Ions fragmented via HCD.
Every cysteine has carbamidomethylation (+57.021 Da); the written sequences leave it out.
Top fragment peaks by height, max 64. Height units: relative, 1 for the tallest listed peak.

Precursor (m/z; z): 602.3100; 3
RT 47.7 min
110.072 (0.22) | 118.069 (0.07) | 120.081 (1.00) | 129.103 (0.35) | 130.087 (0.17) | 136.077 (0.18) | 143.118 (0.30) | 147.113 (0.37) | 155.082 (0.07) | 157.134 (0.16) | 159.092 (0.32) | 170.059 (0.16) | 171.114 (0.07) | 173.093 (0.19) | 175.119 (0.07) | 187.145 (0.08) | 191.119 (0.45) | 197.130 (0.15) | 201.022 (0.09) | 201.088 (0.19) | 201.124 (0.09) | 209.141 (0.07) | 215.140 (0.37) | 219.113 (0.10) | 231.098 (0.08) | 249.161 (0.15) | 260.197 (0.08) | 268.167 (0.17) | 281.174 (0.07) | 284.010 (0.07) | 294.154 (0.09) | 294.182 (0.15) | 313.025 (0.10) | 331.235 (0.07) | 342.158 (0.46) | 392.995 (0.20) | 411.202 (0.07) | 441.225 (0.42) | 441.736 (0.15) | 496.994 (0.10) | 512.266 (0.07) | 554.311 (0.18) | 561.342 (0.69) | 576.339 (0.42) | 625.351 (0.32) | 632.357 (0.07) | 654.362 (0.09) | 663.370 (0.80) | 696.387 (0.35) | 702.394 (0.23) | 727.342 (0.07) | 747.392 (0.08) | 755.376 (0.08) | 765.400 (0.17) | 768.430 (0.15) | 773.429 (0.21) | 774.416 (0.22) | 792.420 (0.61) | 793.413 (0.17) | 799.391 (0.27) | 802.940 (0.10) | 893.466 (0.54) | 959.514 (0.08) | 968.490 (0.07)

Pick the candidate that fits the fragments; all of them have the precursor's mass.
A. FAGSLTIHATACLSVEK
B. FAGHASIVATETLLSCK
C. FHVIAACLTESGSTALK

Answer: C (FHVIAACLTESGSTALK).

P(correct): 90%
Annotated peaks: 147.11 [y1+]; 260.20 [y2+]; 331.24 [y3+]; 576.34 [y6+]; 663.37 [y7+]; 792.42 [y8+]; 893.47 [y9+]; 799.39 [b7+]; 129.10 [y1-H2O+]; 130.09 [y1-NH3+]; 110.07 [imm(H)]; 120.08 [imm(F)]